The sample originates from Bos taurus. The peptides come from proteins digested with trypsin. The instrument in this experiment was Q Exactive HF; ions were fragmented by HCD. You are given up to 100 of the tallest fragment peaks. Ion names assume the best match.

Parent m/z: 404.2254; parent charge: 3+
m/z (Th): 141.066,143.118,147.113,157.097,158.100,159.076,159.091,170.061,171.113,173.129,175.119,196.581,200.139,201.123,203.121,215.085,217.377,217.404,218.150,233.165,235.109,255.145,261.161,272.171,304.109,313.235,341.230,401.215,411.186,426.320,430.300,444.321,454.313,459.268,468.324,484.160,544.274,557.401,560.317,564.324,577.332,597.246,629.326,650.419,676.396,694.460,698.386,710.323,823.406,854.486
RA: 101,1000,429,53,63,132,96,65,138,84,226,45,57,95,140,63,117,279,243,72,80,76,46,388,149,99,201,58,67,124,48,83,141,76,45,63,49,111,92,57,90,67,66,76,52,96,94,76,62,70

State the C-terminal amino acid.
K, lysine.

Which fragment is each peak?
147.113 y1 | 218.150 y2 | 444.321 y4 | 557.401 y5 | 694.460 y6 | 854.486 y7 | 171.113 b2 | 201.123 y2-NH3 | 143.118 a2 | 200.139 a3 | 484.160 internal GEC(cam)H

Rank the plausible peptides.
GLGEC(cam)HLLLAK
P(correct): 0.99

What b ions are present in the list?
b2.

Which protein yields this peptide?
Superkiller complex protein 3 (SKIC3, A0A3Q1M8Y4), residues 880 to 890.

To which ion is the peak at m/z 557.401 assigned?
The peak at m/z 557.401 belongs to y5, i.e. the last 5 residues (LLLAK), charge 1+.